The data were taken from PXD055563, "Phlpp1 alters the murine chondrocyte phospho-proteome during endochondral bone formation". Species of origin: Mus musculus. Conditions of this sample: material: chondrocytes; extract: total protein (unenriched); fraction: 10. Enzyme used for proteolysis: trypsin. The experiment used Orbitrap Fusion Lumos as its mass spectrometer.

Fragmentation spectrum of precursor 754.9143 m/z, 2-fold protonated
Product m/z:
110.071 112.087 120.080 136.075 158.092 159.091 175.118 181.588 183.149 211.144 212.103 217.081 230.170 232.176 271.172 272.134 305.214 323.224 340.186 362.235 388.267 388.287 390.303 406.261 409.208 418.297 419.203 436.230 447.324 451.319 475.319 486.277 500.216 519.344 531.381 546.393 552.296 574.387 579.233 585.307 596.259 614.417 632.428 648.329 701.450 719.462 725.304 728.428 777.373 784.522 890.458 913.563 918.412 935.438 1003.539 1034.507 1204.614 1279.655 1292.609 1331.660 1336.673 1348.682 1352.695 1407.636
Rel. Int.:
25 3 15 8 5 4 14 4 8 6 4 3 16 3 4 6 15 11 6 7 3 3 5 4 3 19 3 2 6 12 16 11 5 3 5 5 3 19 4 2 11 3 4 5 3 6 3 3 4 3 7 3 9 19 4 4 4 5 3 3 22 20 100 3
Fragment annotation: 175.118 y1 +R, 436.230 y3 +FN, 596.259 y4 +C(+57.02), 725.304 y5 +E, 935.438 y7 +PI, 1034.507 y8 +V, 362.235 b1 +(+304.21)-G, 475.319 b2 +L, 574.387 b3 +V, 784.522 b5 +PI, 913.563 b6 +E, 158.092 y1-NH3, 272.134 y2-NH3, 419.203 y3-NH3, 579.233 y4-NH3, 918.412 y7-NH3, 447.324 a2, 546.393 a3, 340.186 int(PIE), 500.216 int(PIEC(+57.02)), 112.087 imm(R-NH3), 120.080 imm(F), 305.214 cleaved tag
Peptide call: (+304.21)-GLVPIEC(+57.02)FNR (99%)
Formula: C61[13C]7H110N16[15N]2O18S; Monoisotopic mass: 1507.8142 Da; Precursor mass error: -0.1 ppm; Protein: Structural maintenance of chromosomes flexible hinge domain-containing protein 1 (Smchd1, Q6P5D8); Protein's organism: Mus musculus